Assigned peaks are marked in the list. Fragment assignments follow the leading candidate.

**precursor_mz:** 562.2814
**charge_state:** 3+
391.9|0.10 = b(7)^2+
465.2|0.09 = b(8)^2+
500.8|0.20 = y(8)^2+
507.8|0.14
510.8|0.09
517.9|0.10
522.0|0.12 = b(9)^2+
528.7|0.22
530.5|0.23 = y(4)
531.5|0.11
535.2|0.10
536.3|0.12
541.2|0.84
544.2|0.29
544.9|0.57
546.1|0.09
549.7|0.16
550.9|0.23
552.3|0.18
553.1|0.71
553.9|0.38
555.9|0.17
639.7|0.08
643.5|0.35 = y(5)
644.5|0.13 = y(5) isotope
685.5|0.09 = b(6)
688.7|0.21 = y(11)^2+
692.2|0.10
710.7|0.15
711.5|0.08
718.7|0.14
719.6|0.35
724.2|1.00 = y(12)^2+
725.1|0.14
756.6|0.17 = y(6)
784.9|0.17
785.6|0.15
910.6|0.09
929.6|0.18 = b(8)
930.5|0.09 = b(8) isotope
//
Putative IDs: {"THAVM[+15.9949]EPFIIAM[+15.9949]HR": 0.99}
Chemical formula: C74H117N21O20S2
Calculated monoisotopic mass: 1683.8225 Da
Error: -0.1 ppm
Intensity explained: 33%
Bonds covered: 7 of 13
Precursor neutral mass: 1683.822 Da

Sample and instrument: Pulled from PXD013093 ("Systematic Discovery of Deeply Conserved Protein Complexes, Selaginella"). Taxonomy: Selaginella moellendorffii. The sample: run type: fraction series; material: green tissue; extract: native protein extract, size exclusion chromatography; fraction: SEC fraction 12. Proteolytic enzyme: trypsin. Instrument for these spectra: Orbitrap Fusion Lumos. Expect fragment mass errors of up to 0.5 m/z.